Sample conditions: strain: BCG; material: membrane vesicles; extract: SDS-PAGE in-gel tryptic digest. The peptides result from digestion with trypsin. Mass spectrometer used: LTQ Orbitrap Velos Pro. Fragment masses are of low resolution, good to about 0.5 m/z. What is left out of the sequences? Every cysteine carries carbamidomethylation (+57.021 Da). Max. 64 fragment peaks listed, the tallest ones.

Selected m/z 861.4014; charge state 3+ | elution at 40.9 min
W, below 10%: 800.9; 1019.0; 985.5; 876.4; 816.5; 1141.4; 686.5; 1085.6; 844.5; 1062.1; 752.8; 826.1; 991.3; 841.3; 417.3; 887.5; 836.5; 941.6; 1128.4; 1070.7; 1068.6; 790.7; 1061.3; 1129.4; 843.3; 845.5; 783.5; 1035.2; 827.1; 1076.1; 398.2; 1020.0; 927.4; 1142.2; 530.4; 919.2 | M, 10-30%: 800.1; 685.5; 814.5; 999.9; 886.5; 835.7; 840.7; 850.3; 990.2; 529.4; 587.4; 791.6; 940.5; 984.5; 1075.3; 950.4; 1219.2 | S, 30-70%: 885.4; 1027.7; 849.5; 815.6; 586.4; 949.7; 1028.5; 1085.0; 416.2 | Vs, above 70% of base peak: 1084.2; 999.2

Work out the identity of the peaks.
416.2 y4; 529.4 y5 +L; 586.4 y6 +G; 685.5 y7 +V; 814.5 y8 +E; 885.4 y9 +A; 984.5 y10 +V; 919.2 y17++; 1141.4 y21++; 800.1 b13++; 849.5 b14++ +V; 949.7 b16++ +AE; 999.2 b17++ +V; 1027.7 b18++ +G; 1084.2 b19++ +L; 398.2 y4-H2O; 940.5 b16-H2O++; 417.3 y4 iso1; 530.4 y5 iso1; 587.4 y6 iso1; 686.5 y7 iso1; 886.5 y9 iso1

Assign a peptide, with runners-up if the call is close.
#1 DWCGNLVEHWDDAVAEVGLPTAK | 0.99

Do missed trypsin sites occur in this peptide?
Zero.